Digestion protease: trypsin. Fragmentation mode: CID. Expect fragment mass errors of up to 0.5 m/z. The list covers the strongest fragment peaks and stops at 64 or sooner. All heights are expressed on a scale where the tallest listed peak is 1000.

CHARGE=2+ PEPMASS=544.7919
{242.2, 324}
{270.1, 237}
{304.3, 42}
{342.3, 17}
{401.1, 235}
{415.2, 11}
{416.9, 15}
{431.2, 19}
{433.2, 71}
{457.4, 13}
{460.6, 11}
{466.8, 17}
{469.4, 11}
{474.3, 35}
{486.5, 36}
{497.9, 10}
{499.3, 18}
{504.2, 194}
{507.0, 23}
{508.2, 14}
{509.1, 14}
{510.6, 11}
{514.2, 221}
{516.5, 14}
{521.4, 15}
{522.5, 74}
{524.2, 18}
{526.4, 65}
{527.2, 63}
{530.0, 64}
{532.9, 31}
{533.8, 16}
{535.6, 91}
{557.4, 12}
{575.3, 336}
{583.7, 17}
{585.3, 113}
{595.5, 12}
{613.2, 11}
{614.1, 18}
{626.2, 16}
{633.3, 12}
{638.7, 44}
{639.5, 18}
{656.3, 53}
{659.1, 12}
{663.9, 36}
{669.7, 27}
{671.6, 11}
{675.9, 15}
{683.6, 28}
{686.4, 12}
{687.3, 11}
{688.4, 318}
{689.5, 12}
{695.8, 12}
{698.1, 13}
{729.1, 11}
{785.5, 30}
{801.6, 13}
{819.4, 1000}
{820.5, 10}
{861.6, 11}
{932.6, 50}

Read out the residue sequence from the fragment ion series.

For the precursor at m/z 544.7919 in charge state 2+, the neutral mass is 1087.569 Da.

y series, C-terminal end first, starting from the mass of water plus a proton (19.018):
y2 304.3: +285.3 = a gap (could be E + R, or V + W, in either order)
y3 433.2: +128.9 = E
y4 504.2: +71.0 = A
y5 575.3: +71.1 = A
y6 688.4: +113.1 = L/I
y7 819.4: +131.0 = M
y8 932.6: +113.2 = L/I
The last y ion falls 156.0 short of MH+, which corresponds to V with the terminal +57.02

Stepping through the b ions from the N-terminus, beginning from a proton (1.007):
b2 270.1: +269.1 = a gap (could be L/I + R, in either order)
b3 401.1: +131.0 = M
b4 514.2: +113.1 = L/I
b5 585.3: +71.1 = A
b6 656.3: +71.0 = A
b7 785.5: +129.2 = E
Subtract the last b ion from the whole peptide (MH+, less water): 285.1 = a gap (could be E + R, or V + W, in either order)

Reading, N- to C-terminus: [+57.0215]-VLMLAAE[gap 285.3] (unresolved stretches are given as masses). I and L are not distinguished.

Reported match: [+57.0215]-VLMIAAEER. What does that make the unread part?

- ER: calculated 285.144, observed 285.3
Peptide mass: 1087.570 Da (calculated).

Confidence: good, 85%
Assigned peaks: y2+ 304.3; y3+ 433.2; y4+ 504.2; y5+ 575.3; y6+ 688.4; y7+ 819.4; y8+ 932.6; b2+ 270.1; b3+ 401.1; b4+ 514.2; b5+ 585.3; b6+ 656.3; b7+ 785.5; a2+ 242.2; parent-H2O++ 535.6; y6+ M+1 689.5; y7+ M+1 820.5